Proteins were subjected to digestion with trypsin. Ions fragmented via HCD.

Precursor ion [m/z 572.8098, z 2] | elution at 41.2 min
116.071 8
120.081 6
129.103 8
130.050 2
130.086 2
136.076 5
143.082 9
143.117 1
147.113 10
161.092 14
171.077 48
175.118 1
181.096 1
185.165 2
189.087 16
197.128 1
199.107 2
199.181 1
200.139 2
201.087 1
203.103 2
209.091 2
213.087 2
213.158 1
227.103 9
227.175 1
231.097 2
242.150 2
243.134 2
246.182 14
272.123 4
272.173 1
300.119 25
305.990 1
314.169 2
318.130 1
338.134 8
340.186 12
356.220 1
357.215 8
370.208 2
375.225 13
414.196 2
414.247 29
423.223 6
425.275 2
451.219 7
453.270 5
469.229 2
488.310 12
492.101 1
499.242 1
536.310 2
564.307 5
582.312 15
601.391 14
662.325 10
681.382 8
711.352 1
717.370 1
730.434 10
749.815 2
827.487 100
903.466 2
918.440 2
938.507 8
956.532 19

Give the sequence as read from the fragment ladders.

The precursor's neutral mass is 1143.605 Da, given m/z 572.8098 and charge 2+.

Reading from the C-terminal end, the y series starts at water plus a proton (19.018):
y1 147.113: +128.095 = K
y2 246.182: +99.069 = V
y3 375.225: +129.043 = maybe E
y4 488.310: +113.085 = L/I
y5 601.391: +113.081 = L/I
y6 730.434: +129.043 = E
y7 827.487: +97.053 = P
y8 956.532: +129.045 = E
What remains between the final y ion and the whole peptide (MH+)? 188.08 = a gap that could be G + M, or S + T

b series | from N-terminus | start H+ (1.007):
b2 189.087: +188.080 = a gap that could be G + M, or S + T
b3 318.130: +129.043 = E

Reading, N- to C-terminus: <gap 188.080>EPELL<gap 129.043>VK (unresolved stretches are given as masses). Mass does not tell L from I, so L stands for either.

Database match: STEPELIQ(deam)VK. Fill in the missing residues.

ST weighs 188.080, for the gap of 188.080.
Q(deam) weighs 129.043, for the gap of 129.043.
The peptide's calculated mass is 1143.602 Da.

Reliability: 99%
Peaks accounted for:
y1-H2O	129.103
y1-NH3	130.086
y1	147.113
a2	161.092
b2-H2O	171.077
b2	189.087
internal-EP-CO	199.107
internal-LI-CO	199.181
internal-TE-CO	203.103
internal-EP-H2O	209.091
internal-TE-H2O	213.087
internal-EP	227.103
internal-LI	227.175
internal-TE	231.097
internal-EL	243.134
y2	246.182
b3-H2O	300.119
b3	318.130
internal-PEL	340.186
internal-ELI	356.220
y3-H2O	357.215
y3	375.225
y7++	414.247
internal-PELI	453.270
internal-EPEL	469.229
y4	488.310
internal-PELIQ(deam)	582.312
y5	601.391
internal-PELIQ(deam)V	681.382
y6	730.434
y7	827.487
y8	956.532